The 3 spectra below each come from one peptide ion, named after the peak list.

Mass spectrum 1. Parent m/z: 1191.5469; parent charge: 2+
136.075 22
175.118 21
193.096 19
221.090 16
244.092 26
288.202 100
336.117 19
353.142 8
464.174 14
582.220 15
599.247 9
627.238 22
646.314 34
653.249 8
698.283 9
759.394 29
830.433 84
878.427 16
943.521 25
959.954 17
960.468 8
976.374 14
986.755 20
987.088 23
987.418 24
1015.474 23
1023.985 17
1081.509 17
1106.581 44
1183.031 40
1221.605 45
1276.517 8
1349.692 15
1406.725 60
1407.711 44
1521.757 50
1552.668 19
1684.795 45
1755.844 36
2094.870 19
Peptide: GYDQYAYDGKDYIALNEDLR
Confidence: confident, 99%
Theoretical neutral mass: 2381.0812 Da; Error: -0.8 ppm
Fragment annotation: 136.075: imm Y, 175.118: y1, 193.096: a2, 221.090: b2, 244.092: int DQ, 288.202: y2, 336.117: b3, 464.174: b4, 599.247: a5, 627.238: b5, 646.314: y5, 698.283: b6, 759.394: y6, 830.433: y7, 878.427: y15++, 943.521: y8, 959.954: y16++, 976.374: b8, 1015.474: y17-NH3++, 1023.985: y17++, 1081.509: y18++, 1106.581: y9, 1183.031: prec-NH3++, 1221.605: y10, 1276.517: b11, 1349.692: y11, 1406.725: y12, 1521.757: y13, 1552.668: b13, 1684.795: y14, 1755.844: y15, 2094.870: b18

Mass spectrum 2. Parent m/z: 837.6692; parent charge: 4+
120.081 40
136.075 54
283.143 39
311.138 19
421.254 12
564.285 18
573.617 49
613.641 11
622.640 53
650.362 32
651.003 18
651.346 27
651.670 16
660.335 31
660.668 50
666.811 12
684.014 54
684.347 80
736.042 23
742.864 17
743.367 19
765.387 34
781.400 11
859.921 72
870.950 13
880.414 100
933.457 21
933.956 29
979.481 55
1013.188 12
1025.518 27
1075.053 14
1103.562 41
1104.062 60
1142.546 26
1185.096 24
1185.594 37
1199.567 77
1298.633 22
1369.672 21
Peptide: YFYTAVSRPGRGEPHFIAVGYVDDTQFVR
Confidence: confident, 99%
Theoretical neutral mass: 3346.6523 Da; Error: -1.4 ppm
Fragment annotation: 120.081: imm F, 136.075: imm Y, 283.143: a2, 311.138: b2, 421.254: y3, 573.617: b15+++, 622.640: b16+++, 650.362: y5, 660.335: b17+++, 660.668: b17+++ 13C, 684.014: b18+++, 684.347: b18+++ 13C, 736.042: b20+++, 742.864: b13++, 743.367: b13++ 13C, 765.387: y6, 859.921: b15++, 880.414: y7, 933.457: b16++, 933.956: b16++ 13C, 979.481: y8, 1013.188: y27+++, 1025.518: b18++, 1075.053: b19++, 1103.562: b20++, 1104.062: b20++ 13C, 1185.096: b21++, 1185.594: b21++ 13C, 1199.567: y10, 1298.633: y11, 1369.672: y12

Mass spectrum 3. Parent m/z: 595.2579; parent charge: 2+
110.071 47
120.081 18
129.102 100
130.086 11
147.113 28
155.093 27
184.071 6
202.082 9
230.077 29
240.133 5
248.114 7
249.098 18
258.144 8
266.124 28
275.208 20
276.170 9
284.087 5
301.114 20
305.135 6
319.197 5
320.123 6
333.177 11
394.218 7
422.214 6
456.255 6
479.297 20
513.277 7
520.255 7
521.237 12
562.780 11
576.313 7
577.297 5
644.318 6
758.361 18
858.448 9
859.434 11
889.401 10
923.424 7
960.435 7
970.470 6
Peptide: NDAMNMGHTAK
Confidence: confident, 99%
Theoretical neutral mass: 1188.5016 Da; Error: -0.3 ppm
Fragment annotation: 110.071: imm H, 129.102: y1-H2O, 130.086: y1-NH3, 147.113: y1, 202.082: a2, 230.077: b2, 284.087: b3-NH3, 301.114: b3, 319.197: y3, 456.255: y4, 513.277: y5, 644.318: y6, 758.361: y7, 889.401: y8, 960.435: y9

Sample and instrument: Source organism: Homo sapiens. Which fragmentation method? HCD.